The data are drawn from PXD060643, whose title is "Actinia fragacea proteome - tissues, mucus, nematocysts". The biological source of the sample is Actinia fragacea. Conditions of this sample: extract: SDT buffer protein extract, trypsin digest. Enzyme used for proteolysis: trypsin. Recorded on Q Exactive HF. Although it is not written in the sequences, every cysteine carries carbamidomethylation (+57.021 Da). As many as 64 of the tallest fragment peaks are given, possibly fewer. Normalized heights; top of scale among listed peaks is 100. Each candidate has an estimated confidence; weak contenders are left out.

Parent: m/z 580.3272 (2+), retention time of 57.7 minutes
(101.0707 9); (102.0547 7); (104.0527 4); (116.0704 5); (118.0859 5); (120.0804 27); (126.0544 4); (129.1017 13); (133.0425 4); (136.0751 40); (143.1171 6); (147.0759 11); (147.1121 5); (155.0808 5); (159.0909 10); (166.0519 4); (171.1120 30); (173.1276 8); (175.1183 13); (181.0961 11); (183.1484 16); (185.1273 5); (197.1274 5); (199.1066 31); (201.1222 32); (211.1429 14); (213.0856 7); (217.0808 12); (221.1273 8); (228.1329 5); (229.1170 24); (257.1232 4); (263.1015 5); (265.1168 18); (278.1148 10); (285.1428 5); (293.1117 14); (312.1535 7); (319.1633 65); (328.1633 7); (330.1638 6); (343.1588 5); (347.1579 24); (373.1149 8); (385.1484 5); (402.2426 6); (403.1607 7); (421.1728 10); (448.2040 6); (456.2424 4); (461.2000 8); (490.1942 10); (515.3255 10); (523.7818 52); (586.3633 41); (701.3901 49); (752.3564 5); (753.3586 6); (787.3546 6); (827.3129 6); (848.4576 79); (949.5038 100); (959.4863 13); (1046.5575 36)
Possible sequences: {"IPTFDALNLR": "secure, 99%"}
Mods: none
Calculated mass: 1158.6397 Da
Precursor error: +0.1 ppm
Explained intensity: 53%
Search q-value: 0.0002
Protein: RNA helicase (LOC116302716, A0A6P8IMB1)
Location: 34-43
Specificity: one end was not made by the enzyme
Annotated peaks: y1 (175.1183) | y3 (402.2426) | y4 (515.3255) | y5 (586.3633) | y6 (701.3901) | y7 (848.4576) | y8 (949.5038) | y9 (1046.5575) | y9++ (523.7818) | b2 (211.1429) | a2 (183.1484) | int PT-CO (171.1120) | int PT-H2O (181.0961) | int AL (185.1273) | int PT (199.1066) | int LN (228.1329) | int FD (263.1015) | int PTFD (461.2000) | immonium F (120.0804)